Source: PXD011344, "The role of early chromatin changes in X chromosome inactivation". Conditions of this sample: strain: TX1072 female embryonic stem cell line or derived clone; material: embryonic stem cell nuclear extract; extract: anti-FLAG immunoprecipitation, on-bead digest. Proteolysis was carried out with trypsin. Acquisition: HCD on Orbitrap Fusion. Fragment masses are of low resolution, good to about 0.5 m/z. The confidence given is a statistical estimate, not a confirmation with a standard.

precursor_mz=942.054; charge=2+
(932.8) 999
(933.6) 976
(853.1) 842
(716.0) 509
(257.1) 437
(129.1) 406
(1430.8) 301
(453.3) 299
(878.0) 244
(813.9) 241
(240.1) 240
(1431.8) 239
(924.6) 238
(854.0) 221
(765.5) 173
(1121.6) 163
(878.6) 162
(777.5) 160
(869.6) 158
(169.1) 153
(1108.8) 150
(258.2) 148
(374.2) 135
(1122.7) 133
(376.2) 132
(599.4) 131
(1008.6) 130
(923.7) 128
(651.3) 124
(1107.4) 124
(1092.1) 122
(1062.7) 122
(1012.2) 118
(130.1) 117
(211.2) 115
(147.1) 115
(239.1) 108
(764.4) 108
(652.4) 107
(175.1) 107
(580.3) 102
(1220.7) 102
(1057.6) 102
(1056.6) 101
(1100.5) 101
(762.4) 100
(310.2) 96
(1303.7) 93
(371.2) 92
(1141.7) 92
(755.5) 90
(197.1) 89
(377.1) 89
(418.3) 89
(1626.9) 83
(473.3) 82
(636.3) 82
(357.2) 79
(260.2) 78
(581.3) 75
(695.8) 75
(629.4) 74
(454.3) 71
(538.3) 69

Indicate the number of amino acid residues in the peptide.
16 residues in total.

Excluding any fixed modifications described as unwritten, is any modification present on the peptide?
No modification to report.

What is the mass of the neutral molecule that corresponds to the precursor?
Neutral mass: 1882.093 Da; formula: (m/z − 1.00728) × 2.

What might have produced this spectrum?
KKPVPLVLDQEYVNLK (confidence 0.99)

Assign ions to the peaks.
129.1 -> y1-H2O; 147.1 -> y1; 239.1 -> b2-H2O; 240.1 -> b2-NH3; 257.1 -> b2; 260.2 -> y2; 357.2 -> y3-NH3; 374.2 -> y3; 453.3 -> b4; 454.3 -> b4 isotope; 473.3 -> y4; 636.3 -> y5; 716.0 -> y12++; 755.5 -> b13++; 762.4 -> b7; 765.5 -> y6; 813.9 -> y14++; 878.0 -> y15++; 932.8 -> prec-H2O++; 1008.6 -> y8; 1121.6 -> y9; 1122.7 -> y9 isotope; 1220.7 -> y10; 1430.8 -> y12; 1431.8 -> y12 isotope; 1626.9 -> y14